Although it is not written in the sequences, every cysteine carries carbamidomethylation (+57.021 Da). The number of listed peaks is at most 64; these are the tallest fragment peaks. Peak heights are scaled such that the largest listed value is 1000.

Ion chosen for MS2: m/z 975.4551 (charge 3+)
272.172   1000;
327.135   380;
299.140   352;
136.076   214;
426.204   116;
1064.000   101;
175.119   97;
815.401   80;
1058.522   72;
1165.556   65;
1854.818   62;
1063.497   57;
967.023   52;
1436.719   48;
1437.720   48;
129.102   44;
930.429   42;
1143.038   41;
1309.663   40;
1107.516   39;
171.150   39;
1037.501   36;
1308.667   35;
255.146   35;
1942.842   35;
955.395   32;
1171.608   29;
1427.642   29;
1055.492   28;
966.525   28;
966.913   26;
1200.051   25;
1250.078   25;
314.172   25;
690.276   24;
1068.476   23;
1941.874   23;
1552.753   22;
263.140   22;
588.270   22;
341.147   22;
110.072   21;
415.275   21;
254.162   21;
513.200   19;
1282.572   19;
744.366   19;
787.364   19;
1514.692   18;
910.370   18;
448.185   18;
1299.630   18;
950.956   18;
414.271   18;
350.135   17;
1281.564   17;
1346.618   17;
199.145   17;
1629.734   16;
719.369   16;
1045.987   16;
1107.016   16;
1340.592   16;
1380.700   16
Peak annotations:
- 272.172: y2
- 327.135: b2
- 299.140: a2
- 136.076: imm(Y)
- 426.204: b3
- 1064.000: y20^2+
- 175.119: y1
- 815.401: y8
- 1058.522: y10
- 1436.719: y14
- 1437.720: y14 iso1
- 930.429: y9
- 1143.038: y22^2+
- 1309.663: y12 iso1
- 1107.516: y21^2+
- 171.150: int. VV-CO
- 1308.667: y12
- 255.146: y2-NH3
- 1171.608: y11
- 1055.492: b19^2+
- 1250.078: y24^2+
- 314.172: int. VVD
- 263.140: int. YV
- 588.270: y5
- 110.072: imm(H)
- 254.162: y2-H2O
- 744.366: y7
- 950.956: y18^2+
- 350.135: int. N(+0.98)SF
- 199.145: int. VV
Putative peptide: YYVVDASPEN(+0.98)SFDGAHIKDAGVSNDPR, 0.85; or YYVVDASPENSFDGAHIKDAGVSNDPR picked at isotope +1, 0.15
Chemical formula: C127H186N34O46 | Precursor error: +6.0 ppm | Cleavages seen: 16 of 26

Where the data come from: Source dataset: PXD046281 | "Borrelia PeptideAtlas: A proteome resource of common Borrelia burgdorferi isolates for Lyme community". The sample comes from Borreliella burgdorferi. Proteome resource for common Borrelia burgdorferi isolates, built from total proteome, secretome and membrane proteome datasets of laboratory and infective isolates grown under different conditions. These runs cover B31 in stationary phase, surface-biotinylated membrane proteome of B31-5A4, and a high pH fractionated total proteome of B31-5A4.